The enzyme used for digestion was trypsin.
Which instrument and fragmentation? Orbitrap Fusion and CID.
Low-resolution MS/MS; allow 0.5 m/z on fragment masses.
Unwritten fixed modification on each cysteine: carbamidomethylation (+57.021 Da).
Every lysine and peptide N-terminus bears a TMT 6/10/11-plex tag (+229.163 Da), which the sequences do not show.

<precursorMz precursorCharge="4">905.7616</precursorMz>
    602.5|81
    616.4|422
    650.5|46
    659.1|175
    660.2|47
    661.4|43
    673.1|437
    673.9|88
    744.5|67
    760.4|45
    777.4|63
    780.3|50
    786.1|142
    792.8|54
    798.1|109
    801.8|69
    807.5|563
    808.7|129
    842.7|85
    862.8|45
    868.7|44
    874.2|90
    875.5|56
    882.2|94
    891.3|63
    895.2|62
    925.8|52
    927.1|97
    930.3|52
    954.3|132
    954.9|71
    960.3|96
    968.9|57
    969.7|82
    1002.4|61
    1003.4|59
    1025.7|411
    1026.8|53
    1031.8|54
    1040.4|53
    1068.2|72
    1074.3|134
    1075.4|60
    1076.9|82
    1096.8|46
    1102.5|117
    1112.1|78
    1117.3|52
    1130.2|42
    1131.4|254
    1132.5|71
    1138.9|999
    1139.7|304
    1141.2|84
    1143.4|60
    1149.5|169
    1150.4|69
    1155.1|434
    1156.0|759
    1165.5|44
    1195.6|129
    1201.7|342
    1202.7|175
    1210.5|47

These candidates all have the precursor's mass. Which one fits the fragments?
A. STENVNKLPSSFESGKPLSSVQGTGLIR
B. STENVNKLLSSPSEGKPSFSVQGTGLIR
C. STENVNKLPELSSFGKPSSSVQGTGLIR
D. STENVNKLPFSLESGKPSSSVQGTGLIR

Best fit: C

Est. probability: 99%
Identified fragments:
- 616.4: y6
- 673.1: b8^2
- 744.5: y7
- 760.4: b5
- 786.1: b10^2
- 807.5: b16^3
- 842.7: b11^2
- 882.2: y15^2
- 925.8: y16^2
- 1025.7: y18^2
- 1031.8: b15^2
- 1074.3: b25^3
- 1138.9: y20^2
- 1149.5: b27^3
- 1195.6: y21^2
- 1201.7: y12
- 1202.7: y12 iso1
- 1210.5: b16^2